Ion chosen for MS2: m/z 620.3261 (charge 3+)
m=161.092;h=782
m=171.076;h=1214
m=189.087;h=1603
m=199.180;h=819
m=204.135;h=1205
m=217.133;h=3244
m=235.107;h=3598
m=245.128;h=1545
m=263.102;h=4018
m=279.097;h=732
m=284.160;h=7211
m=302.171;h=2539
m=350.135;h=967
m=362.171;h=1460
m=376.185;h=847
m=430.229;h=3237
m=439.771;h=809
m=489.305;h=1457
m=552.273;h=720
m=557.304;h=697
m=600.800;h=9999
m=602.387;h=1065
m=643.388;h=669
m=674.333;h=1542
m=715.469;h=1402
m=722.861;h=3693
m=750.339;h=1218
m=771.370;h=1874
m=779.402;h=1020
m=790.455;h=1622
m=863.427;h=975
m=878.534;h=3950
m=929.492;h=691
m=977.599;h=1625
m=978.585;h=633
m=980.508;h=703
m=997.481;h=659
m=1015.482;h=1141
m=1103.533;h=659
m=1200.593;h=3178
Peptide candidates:
1) STLLPFPC(pam)EEKIPEGK (0.90)
Mods: propionamide on C8
Molecular formula: C84H135N19O26S
Mass error: +1.0 ppm
Explained intensity: 60%
Taxon: Aquifex aeolicus
Fragment ions: 600.800 [y10^2+]; 284.160 [b3-H2O]; 722.861 [y12^2+]; 217.133 [int(PF-CO)]; 430.229 [y4]; 1200.593 [y10]; 302.171 [b3]; 771.370 [int(PC(pam)EEKI)]; 189.087 [b2]; 245.128 [int(PF)]; 674.333 [y11^2+]; 171.076 [b2-H2O]; 204.135 [y2]; 779.402 [y13^2+]; 161.092 [a2]; 552.273 [y9^2+]; 929.492 [y8]; 1103.533 [y9]

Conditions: Derived from Aquifex aeolicus. Conditions of this sample: strain: VF5; material: cells; medium: SME mineral medium with H2/CO2 and thiosulfate; time: late exponential phase; extract: soluble fraction. The protease here was trypsin. MS instrument: Q Exactive | fragmentation: HCD.